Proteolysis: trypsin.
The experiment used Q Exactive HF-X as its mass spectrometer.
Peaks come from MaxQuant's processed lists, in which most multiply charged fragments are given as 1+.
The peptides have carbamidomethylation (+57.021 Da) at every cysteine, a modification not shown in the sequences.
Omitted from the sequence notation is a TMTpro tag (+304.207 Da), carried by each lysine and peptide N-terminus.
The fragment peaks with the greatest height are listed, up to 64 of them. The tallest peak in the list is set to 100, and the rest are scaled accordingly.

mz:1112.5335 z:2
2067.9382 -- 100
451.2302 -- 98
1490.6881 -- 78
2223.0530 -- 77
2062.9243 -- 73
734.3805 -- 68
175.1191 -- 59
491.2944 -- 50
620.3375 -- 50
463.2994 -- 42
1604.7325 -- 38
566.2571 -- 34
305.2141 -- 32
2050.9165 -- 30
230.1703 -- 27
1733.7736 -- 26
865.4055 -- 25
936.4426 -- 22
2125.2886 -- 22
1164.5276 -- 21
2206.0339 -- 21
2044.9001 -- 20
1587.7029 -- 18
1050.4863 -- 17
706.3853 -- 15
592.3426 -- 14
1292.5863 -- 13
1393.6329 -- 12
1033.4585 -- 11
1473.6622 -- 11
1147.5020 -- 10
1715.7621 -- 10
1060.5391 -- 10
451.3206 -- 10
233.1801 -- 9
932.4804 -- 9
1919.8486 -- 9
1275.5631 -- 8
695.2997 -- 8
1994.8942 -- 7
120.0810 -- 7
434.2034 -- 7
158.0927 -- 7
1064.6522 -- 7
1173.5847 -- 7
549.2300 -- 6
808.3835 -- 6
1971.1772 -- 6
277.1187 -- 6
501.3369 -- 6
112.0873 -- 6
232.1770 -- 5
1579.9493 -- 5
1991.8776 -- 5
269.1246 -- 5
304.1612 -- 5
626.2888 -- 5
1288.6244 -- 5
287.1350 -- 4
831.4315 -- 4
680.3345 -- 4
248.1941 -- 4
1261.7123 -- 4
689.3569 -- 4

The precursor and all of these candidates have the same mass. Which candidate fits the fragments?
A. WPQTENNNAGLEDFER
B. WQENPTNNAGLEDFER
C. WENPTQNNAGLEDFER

The answer is WENPTQNNAGLEDFER, option C. The matched b and y ions number 14 for A, 14 for B and 22 for C.

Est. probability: 0.99
Peaks accounted for: [(175.1191, "y1"), (304.1612, "y2"), (451.2302, "y3"), (566.2571, "y4"), (695.2997, "y5"), (808.3835, "y6"), (865.4055, "y7"), (936.4426, "y8"), (1050.4863, "y9"), (1164.5276, "y10"), (1292.5863, "y11"), (1393.6329, "y12"), (1490.6881, "y13"), (1604.7325, "y14"), (1733.7736, "y15"), (491.2944, "b1"), (620.3375, "b2"), (734.3805, "b3"), (831.4315, "b4"), (932.4804, "b5"), (1060.5391, "b6"), (1288.6244, "b8"), (158.0927, "y1-NH3"), (287.1350, "y2-NH3"), (434.2034, "y3-NH3"), (549.2300, "y4-NH3"), (1033.4585, "y9-NH3"), (1147.5020, "y10-NH3"), (1275.5631, "y11-NH3"), (1473.6622, "y13-NH3"), (1587.7029, "y14-NH3"), (1715.7621, "y15-H2O"), (463.2994, "a1"), (592.3426, "a2"), (706.3853, "a3"), (277.1187, "FE internal"), (626.2888, "PTQNNA internal"), (112.0873, "imm(R-NH3)"), (120.0810, "imm(F)"), (305.2141, "whole tag")]